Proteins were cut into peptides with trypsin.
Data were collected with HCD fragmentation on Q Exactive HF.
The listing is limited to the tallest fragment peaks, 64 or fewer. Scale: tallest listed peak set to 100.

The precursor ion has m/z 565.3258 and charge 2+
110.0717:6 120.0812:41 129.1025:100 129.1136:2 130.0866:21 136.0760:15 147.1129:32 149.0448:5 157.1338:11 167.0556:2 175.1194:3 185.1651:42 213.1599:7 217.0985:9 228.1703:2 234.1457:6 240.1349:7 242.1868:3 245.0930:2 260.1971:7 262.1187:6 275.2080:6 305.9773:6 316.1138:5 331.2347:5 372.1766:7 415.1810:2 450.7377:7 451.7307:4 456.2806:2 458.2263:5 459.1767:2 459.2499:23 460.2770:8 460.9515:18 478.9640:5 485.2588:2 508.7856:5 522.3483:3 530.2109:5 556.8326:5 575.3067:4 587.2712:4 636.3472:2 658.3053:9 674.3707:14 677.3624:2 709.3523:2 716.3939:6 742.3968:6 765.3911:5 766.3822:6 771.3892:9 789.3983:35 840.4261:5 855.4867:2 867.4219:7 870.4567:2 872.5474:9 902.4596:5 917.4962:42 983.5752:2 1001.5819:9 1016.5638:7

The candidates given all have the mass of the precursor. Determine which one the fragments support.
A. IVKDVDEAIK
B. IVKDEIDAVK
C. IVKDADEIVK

Answer: A
b and y ions matched in the spectrum: 14 for A, 9 for B and 10 for C.

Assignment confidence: near certain
Peak assignments: 129.10: y1-18, 130.09: y1-17, 147.11: y1, 185.17: a2, 213.16: b2, 228.17: internal-VK, 242.19: y2-18, 260.20: y2, 316.11: internal-DEA, 331.23: y3, 415.18: internal-VDEA, 450.74: y8-17^2+, 456.28: b4, 458.23: internal-KDVD, 459.25: y8^2+, 460.28: y4, 508.79: y9^2+, 575.31: y5, 674.37: y6, 771.39: y7-18, 789.40: y7, 870.46: b8, 917.50: y8, 1016.56: y9